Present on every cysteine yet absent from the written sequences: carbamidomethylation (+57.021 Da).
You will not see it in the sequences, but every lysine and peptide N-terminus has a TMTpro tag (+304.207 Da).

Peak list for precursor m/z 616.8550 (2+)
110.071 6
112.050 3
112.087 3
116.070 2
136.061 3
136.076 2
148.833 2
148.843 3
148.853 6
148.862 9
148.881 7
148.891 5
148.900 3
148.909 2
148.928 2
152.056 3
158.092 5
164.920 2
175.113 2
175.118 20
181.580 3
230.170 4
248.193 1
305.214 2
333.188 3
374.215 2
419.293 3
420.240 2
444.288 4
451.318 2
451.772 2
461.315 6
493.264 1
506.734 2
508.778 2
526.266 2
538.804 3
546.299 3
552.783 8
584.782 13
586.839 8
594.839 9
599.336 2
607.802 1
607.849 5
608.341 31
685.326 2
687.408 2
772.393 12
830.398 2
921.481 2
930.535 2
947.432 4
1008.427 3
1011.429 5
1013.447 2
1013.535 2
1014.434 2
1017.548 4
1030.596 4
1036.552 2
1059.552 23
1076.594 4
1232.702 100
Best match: RPETAAQR, strong
PTMs: only the fixed ones
Formula: C45[13C]7H90N16[15N]2O16
Theoretical neutral mass: 1231.6958 Da
Explained intensity: 50%
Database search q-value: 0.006
Source protein: ERO1-like protein alpha (Ero1a, Q8R180)
Protein's organism: Mus musculus
Ion assignments:
imm(R-NH3) 112.087
y1-NH3 158.092
y1 175.118
cleaved tag 305.214
y3 374.215
b1 461.315
y5 546.299
parent-H2O 2+ 607.849
parent-NH3 2+ 608.341
b3 687.408
y7 772.393
b6 930.535
parent 1232.702

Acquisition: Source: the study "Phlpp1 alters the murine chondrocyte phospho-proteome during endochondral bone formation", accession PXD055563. Organism: Mus musculus. Experimental condition: material: chondrocytes; extract: total protein (unenriched); fraction: 06. Protease for the digest: trypsin. Recorded on Orbitrap Fusion Lumos.